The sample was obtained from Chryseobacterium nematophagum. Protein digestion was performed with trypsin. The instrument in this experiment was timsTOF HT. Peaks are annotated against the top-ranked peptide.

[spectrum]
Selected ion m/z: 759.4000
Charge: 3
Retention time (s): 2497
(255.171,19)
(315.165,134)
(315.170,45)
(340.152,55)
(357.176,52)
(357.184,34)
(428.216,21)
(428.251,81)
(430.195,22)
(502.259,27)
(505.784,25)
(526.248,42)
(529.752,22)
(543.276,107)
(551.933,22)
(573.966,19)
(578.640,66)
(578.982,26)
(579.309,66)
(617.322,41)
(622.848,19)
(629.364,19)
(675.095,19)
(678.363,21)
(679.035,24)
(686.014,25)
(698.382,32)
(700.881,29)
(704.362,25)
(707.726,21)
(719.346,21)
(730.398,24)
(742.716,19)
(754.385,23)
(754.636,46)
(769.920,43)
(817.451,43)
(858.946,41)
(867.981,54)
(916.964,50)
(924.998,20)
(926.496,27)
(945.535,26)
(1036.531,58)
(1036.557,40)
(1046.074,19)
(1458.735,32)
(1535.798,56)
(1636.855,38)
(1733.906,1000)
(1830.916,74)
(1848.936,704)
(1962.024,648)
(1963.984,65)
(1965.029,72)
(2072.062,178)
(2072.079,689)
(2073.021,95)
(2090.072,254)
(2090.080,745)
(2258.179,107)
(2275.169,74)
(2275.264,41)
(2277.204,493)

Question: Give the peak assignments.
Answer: y6 704.362 | y7 +L 817.451 | y8 +K 945.535 | y11^2+ +DAI 622.848 | y13 +YQ 1535.798 | y14 +T 1636.855 | y15 +P 1733.906 | y16 +D 1848.936 | y17 +L 1962.024 | y18 +Q 2090.080 | b3 +SVQ 315.165 | b4 +L 428.251 | b5 +D 543.276 | y12-NH3^2+ 678.363 | y15-NH3^2+ 858.946 | y16-H2O 1830.916 | y18-H2O 2072.062 | y18-H2O^2+ 1036.531 | b5-NH3 526.248 | internal-QLD 357.176 | internal-QDAI 428.216

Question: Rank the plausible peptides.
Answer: SVQLDPTYQDAIKLNSEINK (99%)